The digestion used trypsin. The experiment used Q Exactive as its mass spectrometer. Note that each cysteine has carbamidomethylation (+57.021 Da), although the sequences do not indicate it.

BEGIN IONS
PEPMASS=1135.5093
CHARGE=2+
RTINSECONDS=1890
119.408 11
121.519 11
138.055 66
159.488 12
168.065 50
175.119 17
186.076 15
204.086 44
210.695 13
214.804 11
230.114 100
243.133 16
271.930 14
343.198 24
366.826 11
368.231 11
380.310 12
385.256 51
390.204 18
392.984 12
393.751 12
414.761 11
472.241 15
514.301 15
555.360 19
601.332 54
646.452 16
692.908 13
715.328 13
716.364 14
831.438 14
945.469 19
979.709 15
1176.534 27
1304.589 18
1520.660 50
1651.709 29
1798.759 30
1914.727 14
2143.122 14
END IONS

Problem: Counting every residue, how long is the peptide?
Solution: It has 19 residues.

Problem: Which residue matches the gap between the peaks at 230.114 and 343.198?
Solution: They sit 113.084 apart, and that matches leucine or isoleucine (L/I) (residue mass 113.084).

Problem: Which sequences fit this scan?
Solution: TQLEFMSEQCAQTDSEPLR
ID confidence: 99%

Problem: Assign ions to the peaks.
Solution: b2+ (230.114), y5+ (601.332), y3+ (385.256), y13+ (1520.660), y15+ (1798.759), y14+ (1651.709), y10+ (1176.534), b3+ (343.198), y8+ (945.469), int LEF (390.204), y11+ (1304.589), y1+ (175.119), int LE (243.133), b4+ (472.241), y4+ (514.301), y6+ (716.364), y3-NH3+ (368.231)

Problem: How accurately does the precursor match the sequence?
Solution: The calculated m/z equals 1135.5068; accordingly, the error equals +2.2 ppm.

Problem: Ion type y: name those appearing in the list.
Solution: y1, y3, y4, y5, y6, y8, y10, y11, y13, y14 and y15.

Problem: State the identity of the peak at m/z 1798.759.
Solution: For m/z 1798.759, the assignment is y15+: the last 15 residues (FMSEQCAQTDSEPLR), charge 1+.